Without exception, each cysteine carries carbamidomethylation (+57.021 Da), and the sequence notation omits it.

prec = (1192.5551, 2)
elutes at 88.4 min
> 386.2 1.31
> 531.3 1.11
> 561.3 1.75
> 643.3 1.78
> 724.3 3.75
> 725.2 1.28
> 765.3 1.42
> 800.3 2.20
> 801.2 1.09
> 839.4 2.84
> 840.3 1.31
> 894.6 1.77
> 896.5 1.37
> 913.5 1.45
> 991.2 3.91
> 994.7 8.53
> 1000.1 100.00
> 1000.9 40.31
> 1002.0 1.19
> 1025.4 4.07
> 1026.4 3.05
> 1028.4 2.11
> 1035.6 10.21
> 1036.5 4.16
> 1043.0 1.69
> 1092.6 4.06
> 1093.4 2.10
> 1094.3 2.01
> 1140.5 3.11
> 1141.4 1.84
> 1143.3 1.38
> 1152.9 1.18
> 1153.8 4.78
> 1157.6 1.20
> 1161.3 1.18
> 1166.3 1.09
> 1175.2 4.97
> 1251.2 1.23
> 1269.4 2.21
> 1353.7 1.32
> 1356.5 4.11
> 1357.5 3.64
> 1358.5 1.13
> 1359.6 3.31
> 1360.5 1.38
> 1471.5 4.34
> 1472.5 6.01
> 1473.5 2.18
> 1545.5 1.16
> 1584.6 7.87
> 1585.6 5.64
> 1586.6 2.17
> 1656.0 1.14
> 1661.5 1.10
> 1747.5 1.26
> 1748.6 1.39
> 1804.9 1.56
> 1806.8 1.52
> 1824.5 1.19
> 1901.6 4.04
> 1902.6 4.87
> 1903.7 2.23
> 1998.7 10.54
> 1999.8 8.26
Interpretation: VTNAPPGYLDSEDWDYSSVLR [0.80] / ISNAPPGYLDSEDWDYSSVLR [0.20]
The evidence is split between these peptides.
Peak identities, taking the likeliest candidate: 724.3 -> y6, 725.2 -> y6 isotope, 800.3 -> b8, 801.2 -> b8 isotope, 839.4 -> y7, 840.3 -> y7 isotope, 1000.1 -> y17^2, 1025.4 -> y8, 1026.4 -> y8 isotope, 1028.4 -> b10, 1035.6 -> y18^2, 1092.6 -> y19^2, 1140.5 -> y9, 1141.4 -> y9 isotope, 1269.4 -> y10, 1356.5 -> y11, 1357.5 -> y11 isotope, 1359.6 -> b13, 1360.5 -> b13 isotope, 1471.5 -> y12, 1584.6 -> y13, 1585.6 -> y13 isotope, 1901.6 -> y16, 1902.6 -> y16 isotope, 1998.7 -> y17, 1999.8 -> y17 isotope

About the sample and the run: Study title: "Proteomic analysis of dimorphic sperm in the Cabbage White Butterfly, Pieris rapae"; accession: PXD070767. Organism(s): Pieris rapae rapae. The digestion used trypsin. Instrument: Orbitrap Fusion Lumos, CID. MS2 resolution: low (0.5 m/z tolerance).